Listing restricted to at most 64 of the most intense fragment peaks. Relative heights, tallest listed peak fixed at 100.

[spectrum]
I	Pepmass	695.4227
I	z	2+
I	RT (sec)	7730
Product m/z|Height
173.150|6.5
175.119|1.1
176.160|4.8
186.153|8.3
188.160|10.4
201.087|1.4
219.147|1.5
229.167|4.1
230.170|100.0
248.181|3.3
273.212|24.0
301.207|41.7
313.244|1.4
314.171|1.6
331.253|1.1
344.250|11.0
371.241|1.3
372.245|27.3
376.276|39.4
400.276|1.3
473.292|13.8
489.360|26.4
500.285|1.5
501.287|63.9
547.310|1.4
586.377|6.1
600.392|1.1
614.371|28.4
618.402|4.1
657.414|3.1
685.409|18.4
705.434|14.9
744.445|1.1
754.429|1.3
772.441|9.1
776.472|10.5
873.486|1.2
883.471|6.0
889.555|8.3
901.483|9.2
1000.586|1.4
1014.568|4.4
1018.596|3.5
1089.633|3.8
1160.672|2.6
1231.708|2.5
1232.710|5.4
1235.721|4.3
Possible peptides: {"(tmt)-AAELASELK(tmt)": "near certain, 99%"}
Formula: C56[13C]8H110N12[15N]2O19
Error: +2.0 ppm
Matched intensity: 89%
Backbone bonds with an ion: 8 of 8
Neutral mass: 1388.831 Da
Residues the ladder does not order: none
Marked peaks:
internal AE 201.087
whole tag 230.170
a_1 273.212
b_1 301.207
internal AEL 314.171
a_2 344.250
b_2 372.245
y_1 376.276
a_3 473.292
y_2 489.360
b_3 501.287
a_4 586.377
y_3-H2O 600.392
b_4 614.371
y_3 618.402
a_5 657.414
b_5 685.409
y_4 705.434
a_6 744.445
b_6-H2O 754.429
b_6 772.441
y_5 776.472
a_7 873.486
b_7-H2O 883.471
y_6 889.555
b_7 901.483
y_7-H2O 1000.586
b_8 1014.568
y_7 1018.596
y_8 1089.633

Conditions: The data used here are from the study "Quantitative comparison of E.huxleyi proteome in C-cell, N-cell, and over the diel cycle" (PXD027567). Sample species: Emiliania huxleyi. Quantitative TMT proteomics of whole-cell Emiliania huxleyi proteome over a 24 hour light/dark cycle, and comparing calcifying C-cells with non-calcifying N-cells. The design samples time points across the diel cycle. Enzymatic digestion was performed using trypsin. The mass spectrometer used was Q Exactive HF, with HCD as the fragmentation method.